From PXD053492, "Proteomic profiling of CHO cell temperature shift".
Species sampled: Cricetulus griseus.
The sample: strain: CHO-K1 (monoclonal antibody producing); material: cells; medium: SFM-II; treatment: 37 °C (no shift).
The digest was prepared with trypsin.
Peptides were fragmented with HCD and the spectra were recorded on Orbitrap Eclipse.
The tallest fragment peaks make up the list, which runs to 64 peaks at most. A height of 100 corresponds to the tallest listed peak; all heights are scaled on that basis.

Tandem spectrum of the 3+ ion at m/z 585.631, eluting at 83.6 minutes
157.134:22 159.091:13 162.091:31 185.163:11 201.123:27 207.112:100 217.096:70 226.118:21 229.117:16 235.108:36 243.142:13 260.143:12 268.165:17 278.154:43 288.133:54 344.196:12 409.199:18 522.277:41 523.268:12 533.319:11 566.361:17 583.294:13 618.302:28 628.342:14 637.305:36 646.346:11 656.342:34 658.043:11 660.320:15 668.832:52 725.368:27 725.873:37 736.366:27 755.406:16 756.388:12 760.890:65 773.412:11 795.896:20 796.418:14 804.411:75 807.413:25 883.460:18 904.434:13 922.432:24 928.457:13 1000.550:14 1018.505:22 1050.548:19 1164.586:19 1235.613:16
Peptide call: FSALTANKDAVDLMMK
ID confidence: 99%
Modified residues: none
Formula: C76H127N19O24S2
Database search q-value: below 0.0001
Precursor neutral mass: 1753.871 Da
Residues whose order the peaks leave open: M15-K16
Ion assignments: y2+ (278.154) | y3+ (409.199) | y4+ (522.277) | y5+ (637.305) | y6+ (736.366) | y7+ (807.413) | y8+ (922.432) | y9+ (1050.548) | y10+ (1164.586) | y11+ (1235.613) | y11++ (618.302) | y12++ (668.832) | y13++ (725.368) | y14++ (760.890) | y15++ (804.411) | b2+ (235.108) | y2-H2O+ (260.143) | y8-H2O+ (904.434) | y12-NH3++ (660.320) | b2-H2O+ (217.096) | b3-H2O+ (288.133) | b15-H2O++ (795.896) | a2+ (207.112) | internal-DL-CO (201.123) | internal-DL (229.117) | y13++ M+1 (725.873)